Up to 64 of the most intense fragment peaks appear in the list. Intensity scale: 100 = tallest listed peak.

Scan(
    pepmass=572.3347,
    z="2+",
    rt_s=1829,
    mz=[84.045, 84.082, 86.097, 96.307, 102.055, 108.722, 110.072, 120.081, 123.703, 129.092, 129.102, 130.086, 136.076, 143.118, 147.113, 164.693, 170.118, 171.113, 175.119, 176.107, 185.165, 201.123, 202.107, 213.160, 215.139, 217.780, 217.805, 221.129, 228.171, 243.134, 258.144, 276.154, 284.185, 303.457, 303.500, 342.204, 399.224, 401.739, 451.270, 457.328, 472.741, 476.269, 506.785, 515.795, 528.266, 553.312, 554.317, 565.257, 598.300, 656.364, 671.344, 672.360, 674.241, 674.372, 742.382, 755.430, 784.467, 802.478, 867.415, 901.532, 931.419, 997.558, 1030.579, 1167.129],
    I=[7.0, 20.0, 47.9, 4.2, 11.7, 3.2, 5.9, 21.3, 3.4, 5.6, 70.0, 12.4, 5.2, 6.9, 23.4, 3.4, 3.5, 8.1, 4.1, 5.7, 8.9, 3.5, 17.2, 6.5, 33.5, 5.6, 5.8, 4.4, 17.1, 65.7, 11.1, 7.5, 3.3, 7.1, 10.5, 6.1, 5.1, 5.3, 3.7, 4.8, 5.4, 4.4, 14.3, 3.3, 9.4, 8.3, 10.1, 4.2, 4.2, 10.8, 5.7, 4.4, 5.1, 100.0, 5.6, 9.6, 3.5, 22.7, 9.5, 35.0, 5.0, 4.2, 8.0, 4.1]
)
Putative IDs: {"IEVKPTSIEK": 0.99}
Monoisotopic mass: 1142.6547 Da | Precursor mass error: +0.1 ppm | Explained intensity: 72% | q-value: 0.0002 | Protein: Mannose-1-phosphate guanylyltransferase catalytic subunit beta (Gmppb, Q7JZB4) | Order not fixed by the main ion series: P5-T6
Peaks accounted for: imm(E-18) = 84.045 | imm(K-17) = 84.082 | imm(L/I) = 86.097 | imm(E) = 102.055 | y1-18 = 129.102 | y1-17 = 130.086 | y1 = 147.113 | internal SI = 201.123 | a2 = 215.139 | internal VK = 228.171 | b2 = 243.134 | y2-18 = 258.144 | y2 = 276.154 | b3 = 342.204 | internal PTSI = 399.224 | y7^2+ = 401.739 | y8^2+ = 451.270 | y4 = 476.269 | y9-18^2+ = 506.785 | y9^2+ = 515.795 | internal PTSIE = 528.266 | y6-18 = 656.364 | y6 = 674.372 | b7 = 755.430 | y7-18 = 784.467 | y7 = 802.478 | y8 = 901.532 | b9 = 997.558 | y9 = 1030.579

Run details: Organism: Drosophila melanogaster. Recorded for this sample: material: cultured cells; medium: Schneider's Drosophila medium; time: 48 h. enzyme=trypsin. The instrument was Q Exactive HF, and the fragmentation method was HCD.